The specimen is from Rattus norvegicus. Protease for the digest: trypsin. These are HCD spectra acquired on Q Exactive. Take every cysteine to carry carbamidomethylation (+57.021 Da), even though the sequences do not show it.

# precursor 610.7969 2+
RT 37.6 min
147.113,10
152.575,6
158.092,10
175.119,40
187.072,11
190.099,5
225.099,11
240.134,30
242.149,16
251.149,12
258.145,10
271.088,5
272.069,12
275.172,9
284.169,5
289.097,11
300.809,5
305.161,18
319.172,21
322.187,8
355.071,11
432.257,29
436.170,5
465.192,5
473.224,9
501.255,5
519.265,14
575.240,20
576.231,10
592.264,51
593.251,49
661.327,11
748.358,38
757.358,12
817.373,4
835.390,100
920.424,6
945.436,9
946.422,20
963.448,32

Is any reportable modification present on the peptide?
The answer is no.

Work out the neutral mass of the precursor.
With 1.00728 as the proton mass, (m/z − 1.00728) × 2 = 1219.579 Da.

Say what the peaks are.
m/z 175.119: y1 +R
m/z 319.172: y3 +GS
m/z 432.257: y4 +L
m/z 661.327: y6 +ND
m/z 748.358: y7 +S
m/z 835.390: y8 +S
m/z 963.448: y9 +Q
m/z 258.145: b3 +GSL
m/z 158.092: y1-NH3
m/z 817.373: y8-H2O
m/z 945.436: y9-H2O
m/z 946.422: y9-NH3
m/z 473.224: y9-H2O^2
m/z 240.134: b3-H2O
m/z 242.149: internal LQ

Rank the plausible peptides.
GSLQSSNDLGSR
Match probability: 0.99
Competing matches: nothing close